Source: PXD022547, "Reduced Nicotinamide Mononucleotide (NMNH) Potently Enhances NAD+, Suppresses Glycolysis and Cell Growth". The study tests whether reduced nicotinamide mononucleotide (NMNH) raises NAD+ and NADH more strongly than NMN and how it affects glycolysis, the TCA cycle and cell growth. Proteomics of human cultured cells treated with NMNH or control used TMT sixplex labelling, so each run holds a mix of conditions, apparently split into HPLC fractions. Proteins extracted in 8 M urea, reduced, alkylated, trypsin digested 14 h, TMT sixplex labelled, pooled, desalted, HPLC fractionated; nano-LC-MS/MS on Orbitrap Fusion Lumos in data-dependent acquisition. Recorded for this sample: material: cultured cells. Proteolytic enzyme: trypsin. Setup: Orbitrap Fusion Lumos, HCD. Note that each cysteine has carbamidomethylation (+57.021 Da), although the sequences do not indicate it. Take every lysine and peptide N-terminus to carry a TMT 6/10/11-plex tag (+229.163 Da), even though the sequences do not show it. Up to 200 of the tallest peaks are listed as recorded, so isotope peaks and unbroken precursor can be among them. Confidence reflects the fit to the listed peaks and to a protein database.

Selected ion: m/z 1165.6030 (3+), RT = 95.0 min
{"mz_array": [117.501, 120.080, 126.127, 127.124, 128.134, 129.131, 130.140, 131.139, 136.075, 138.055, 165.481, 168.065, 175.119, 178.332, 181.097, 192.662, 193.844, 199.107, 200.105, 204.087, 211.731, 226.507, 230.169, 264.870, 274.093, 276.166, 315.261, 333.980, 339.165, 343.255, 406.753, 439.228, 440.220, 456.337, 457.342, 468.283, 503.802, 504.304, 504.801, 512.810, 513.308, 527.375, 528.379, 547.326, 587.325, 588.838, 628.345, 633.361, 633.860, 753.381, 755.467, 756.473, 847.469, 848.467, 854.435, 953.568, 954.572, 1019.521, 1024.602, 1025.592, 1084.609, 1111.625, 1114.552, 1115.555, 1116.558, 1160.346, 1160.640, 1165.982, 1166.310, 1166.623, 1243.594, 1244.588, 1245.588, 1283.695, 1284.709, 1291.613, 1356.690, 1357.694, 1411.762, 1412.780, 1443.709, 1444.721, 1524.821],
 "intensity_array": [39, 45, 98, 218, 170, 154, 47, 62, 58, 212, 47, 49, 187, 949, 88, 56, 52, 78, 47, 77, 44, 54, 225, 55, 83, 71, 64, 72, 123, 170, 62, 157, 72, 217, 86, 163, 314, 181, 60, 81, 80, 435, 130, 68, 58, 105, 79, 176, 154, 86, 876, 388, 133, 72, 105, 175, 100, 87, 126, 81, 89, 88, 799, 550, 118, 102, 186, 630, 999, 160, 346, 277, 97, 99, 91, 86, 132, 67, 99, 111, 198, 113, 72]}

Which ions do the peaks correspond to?
| m/z | ion |
|---|---|
| 175.119 | y1 +R |
| 276.166 | y2 +T |
| 439.228 | y3 +Y |
| 753.381 | y6 +SNI |
| 854.435 | y7 +T |
| 1114.552 | y9 +PY |
| 1243.594 | y10 +E |
| 1443.709 | y12 +SI |
| 343.255 | b1 +L |
| 456.337 | b2 +I |
| 527.375 | b3 +A |
| 755.467 | b5 +PM |
| 953.568 | b7 +PT |
| 1024.602 | b8 +A |
| 315.261 | a1 |
| 181.097 | PT-H2O internal |
| 199.107 | PT internal |
| 200.105 | AQ internal |
| 136.075 | Y immonium |
| 230.169 | whole tag |
| 126.127 | tag reporter |
| 127.124 | tag reporter |
| 128.134 | tag reporter |
| 129.131 | tag reporter |
| 130.140 | tag reporter |
| 131.139 | tag reporter |
| 457.342 | b2 isotope |
| 528.379 | b3 isotope |
| 756.473 | b5 isotope |
| 954.572 | b7 isotope |
| 1115.555 | y9 isotope |
| 1116.558 | y9 2nd isotope |
| 1244.588 | y10 isotope |
| 1245.588 | y10 2nd isotope |
| 1444.721 | y12 isotope |

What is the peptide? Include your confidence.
{"LIAPMPTASTAQILGNNESIEPYTSNIYTR": "confident, 99%"}